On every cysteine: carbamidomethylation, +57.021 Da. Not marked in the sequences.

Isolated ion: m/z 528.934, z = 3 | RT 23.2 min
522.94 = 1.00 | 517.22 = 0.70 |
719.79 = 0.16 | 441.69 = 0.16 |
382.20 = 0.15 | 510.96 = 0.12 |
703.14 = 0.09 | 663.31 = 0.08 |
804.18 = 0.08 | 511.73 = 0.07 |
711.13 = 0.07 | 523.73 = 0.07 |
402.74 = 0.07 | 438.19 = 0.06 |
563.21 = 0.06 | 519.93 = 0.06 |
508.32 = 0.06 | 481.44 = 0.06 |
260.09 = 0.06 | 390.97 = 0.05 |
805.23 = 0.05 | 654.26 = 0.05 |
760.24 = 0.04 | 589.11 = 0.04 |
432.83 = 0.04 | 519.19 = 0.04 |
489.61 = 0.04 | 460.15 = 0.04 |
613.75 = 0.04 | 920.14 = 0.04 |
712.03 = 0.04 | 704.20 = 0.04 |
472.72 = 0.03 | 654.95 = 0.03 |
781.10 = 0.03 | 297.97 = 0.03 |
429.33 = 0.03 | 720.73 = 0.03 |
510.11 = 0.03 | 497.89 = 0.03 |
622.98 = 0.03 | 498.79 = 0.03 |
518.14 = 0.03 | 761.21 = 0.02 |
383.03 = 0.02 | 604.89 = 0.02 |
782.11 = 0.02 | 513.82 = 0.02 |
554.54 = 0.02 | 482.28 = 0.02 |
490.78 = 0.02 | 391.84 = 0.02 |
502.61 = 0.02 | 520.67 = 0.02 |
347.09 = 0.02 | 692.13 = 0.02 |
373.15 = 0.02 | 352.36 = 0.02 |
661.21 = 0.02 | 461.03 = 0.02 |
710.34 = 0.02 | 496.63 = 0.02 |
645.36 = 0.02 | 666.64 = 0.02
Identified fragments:
- y2, 260.09
- b8-18^2+, 382.20
- y8^2+, 438.19
- b9^2+, 441.69
- y4, 460.15
- y4 13C, 461.03
- precursor-18^3+, 522.94
- y5, 589.11
- b6, 622.98
- b13^2+, 663.31
- y6, 703.14
- y6 13C, 704.20
- b14^2+, 719.79
- b8, 781.10
- y7, 804.18
- y7 13C, 805.23
Interpretation: HPAESTSATNETVLK (prob. 99%)
Theoretical neutral mass: 1583.7791 Da
Share of listed intensity explained: 47%
Cleavages seen: 8 of 14
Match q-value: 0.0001
Neutral mass: 1583.780 Da
Order not shown by the fragments: H1-T6, T12-V13

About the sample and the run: Peptides were produced with trypsin as the protease. Fragmentation method: CID. Low-resolution MS/MS; allow 0.5 m/z on fragment masses.